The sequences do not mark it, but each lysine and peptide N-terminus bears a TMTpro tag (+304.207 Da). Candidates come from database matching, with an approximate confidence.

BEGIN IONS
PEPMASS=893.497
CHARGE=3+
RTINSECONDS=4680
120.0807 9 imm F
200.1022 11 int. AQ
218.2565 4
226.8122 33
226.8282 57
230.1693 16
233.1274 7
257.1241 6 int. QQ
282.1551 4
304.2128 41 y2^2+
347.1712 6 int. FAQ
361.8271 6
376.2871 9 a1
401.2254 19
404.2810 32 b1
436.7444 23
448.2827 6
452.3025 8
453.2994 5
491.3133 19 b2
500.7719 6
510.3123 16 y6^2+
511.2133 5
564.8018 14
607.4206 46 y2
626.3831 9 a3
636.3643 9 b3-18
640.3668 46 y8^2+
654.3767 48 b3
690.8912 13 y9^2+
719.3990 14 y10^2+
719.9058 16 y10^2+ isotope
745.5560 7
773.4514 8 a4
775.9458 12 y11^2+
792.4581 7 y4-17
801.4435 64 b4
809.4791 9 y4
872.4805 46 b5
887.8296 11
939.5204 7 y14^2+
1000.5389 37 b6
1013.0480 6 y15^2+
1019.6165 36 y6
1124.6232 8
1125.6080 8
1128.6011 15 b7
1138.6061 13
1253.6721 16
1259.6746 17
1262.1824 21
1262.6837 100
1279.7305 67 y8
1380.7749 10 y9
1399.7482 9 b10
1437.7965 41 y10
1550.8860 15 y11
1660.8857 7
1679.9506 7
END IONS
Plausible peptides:
1. VSYFAQQLGTPYPISDKR: 0.99
Mods: only the fixed ones | Theoretical neutral mass: 2677.4725 Da | Matched intensity: 63% | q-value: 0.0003 | Residues the ladder does not order: P11-Y12, P13-I14, S15-D16, K17-R18

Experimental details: The proteins underwent trypsin digestion. MS instrument: Orbitrap Fusion Lumos.